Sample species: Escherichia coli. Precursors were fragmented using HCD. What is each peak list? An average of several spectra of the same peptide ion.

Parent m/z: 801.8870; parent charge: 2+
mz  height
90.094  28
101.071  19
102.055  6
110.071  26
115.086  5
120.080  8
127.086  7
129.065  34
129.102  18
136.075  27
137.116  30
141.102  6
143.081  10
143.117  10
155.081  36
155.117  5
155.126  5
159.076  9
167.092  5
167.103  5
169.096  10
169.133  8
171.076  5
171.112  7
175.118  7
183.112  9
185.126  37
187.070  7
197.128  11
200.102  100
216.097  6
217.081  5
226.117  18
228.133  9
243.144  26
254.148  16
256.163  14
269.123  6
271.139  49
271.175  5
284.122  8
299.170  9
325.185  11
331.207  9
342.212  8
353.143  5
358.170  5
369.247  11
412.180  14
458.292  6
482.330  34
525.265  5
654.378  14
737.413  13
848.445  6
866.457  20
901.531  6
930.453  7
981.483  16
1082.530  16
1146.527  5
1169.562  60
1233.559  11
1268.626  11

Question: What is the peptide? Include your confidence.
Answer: GAAAVSTDEM[Oxidation]GDIIAR[Label:13C(6)15N(4)], 0.99

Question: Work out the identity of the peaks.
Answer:
185.126 y1
256.163 y2
369.247 y3
482.330 y4
654.378 y6
930.453 y8
1146.527 y10
1233.559 y11
129.065 b2
200.102 b3
271.139 b4
737.413 y7-CH4SO
866.457 y8-CH4SO
981.483 y9-CH4SO
1082.530 y10-CH4SO
1169.562 y11-CH4SO
1268.626 y12-CH4SO
101.071 a2
243.144 a4
102.055 immonium E